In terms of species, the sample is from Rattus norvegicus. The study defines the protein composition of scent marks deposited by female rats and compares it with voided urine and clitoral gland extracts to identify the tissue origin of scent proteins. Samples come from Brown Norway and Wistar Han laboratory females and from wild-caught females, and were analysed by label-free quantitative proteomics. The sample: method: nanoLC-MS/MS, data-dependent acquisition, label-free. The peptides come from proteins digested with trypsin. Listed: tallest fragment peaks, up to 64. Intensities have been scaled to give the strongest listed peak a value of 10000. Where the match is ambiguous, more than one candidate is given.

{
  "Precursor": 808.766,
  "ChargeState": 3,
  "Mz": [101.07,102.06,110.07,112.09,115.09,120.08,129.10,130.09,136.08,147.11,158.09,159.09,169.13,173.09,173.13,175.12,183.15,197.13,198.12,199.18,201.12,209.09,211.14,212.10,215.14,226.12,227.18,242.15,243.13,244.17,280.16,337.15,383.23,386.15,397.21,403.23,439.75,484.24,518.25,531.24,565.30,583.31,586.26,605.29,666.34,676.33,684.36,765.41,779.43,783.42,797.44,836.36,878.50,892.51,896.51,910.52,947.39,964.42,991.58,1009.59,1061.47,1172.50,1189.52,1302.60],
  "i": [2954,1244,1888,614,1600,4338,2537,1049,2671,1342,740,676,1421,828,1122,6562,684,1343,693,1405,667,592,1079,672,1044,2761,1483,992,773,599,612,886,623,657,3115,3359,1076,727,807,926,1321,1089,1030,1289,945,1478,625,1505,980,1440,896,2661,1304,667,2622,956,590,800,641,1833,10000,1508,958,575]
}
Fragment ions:
- y1+ +R, 175.12
- y3+ +LD, 403.23
- y4+ +D, 518.25
- y5+ +S, 605.29
- y6+ +A, 676.33
- y7+ +C[Carbamidomethyl], 836.36
- y8+ +Q, 964.42
- y9+ +P, 1061.47
- y9++, 531.24
- y10+ +Q, 1189.52
- y11+ +I, 1302.60
- b2+ +VP, 197.13
- b6+, 583.31
- b8+ +VT, 783.42
- b9+ +L, 896.51
- b10+ +L, 1009.59
- y1-NH3+, 158.09
- y8-NH3+, 947.39
- y10-NH3+, 1172.50
- y10-H2O++, 586.26
- b6-H2O+, 565.30
- b8-H2O+, 765.41
- b9-H2O+, 878.50
- b10-H2O+, 991.58
- a2+, 169.13
- internal VT-CO, 173.13
- internal PL-CO, 183.15
- internal QP-CO, 198.12
- internal LL-CO, 199.18
- internal VT, 201.12
- internal PL, 211.14
- internal TL, 215.14
- internal QP, 226.12
- internal LL, 227.18
- internal IQ, 242.15
- internal PQC[Carbamidomethyl], 386.15
- internal PLGE, 397.21
- internal PLGES, 484.24
- Imm-Q, 101.07
- Imm-E, 102.06
- Imm-R-NH3, 112.09
Call: VPLGESVTLLLIQPQC[Carbamidomethyl]ASDLDR (98%)
PTMs: carbamidomethylation on C16 | Molecular formula: C105H178N28O35S | Intensity explained: 71% | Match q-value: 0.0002 | Organism: Rattus norvegicus | Observed mass: 2423.276 Da | Order taken from the database: V1-P2, L3-S6, V7-T8, L20-D21